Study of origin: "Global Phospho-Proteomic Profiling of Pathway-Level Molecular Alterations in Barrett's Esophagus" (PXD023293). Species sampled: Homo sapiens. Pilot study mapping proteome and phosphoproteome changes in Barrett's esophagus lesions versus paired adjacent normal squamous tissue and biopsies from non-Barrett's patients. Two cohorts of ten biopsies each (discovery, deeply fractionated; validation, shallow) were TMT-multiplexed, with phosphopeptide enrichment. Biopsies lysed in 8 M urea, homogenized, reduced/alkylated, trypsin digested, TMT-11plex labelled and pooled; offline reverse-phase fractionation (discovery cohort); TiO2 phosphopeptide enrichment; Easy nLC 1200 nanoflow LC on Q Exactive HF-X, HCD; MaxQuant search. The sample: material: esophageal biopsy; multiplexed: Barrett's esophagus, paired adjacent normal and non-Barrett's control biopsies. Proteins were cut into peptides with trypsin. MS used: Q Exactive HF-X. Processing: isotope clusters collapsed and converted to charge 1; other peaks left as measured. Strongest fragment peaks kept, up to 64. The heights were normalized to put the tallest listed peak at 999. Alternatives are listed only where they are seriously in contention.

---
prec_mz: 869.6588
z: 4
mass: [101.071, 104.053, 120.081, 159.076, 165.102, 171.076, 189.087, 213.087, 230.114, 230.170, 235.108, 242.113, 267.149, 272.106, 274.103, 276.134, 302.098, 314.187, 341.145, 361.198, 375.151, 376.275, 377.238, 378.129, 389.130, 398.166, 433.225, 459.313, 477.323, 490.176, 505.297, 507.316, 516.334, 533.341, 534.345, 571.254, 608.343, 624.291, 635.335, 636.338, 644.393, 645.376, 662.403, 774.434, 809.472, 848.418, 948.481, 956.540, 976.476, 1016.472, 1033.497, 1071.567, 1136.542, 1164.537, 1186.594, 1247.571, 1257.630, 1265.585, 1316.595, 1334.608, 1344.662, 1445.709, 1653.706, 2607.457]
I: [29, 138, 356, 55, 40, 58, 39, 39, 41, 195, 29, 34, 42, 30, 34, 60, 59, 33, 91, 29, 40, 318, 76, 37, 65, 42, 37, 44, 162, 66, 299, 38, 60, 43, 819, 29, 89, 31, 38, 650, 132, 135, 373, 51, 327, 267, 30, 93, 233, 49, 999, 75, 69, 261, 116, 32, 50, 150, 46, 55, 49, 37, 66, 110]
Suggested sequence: no peptide assigned
Neutral mass: 3474.606 Da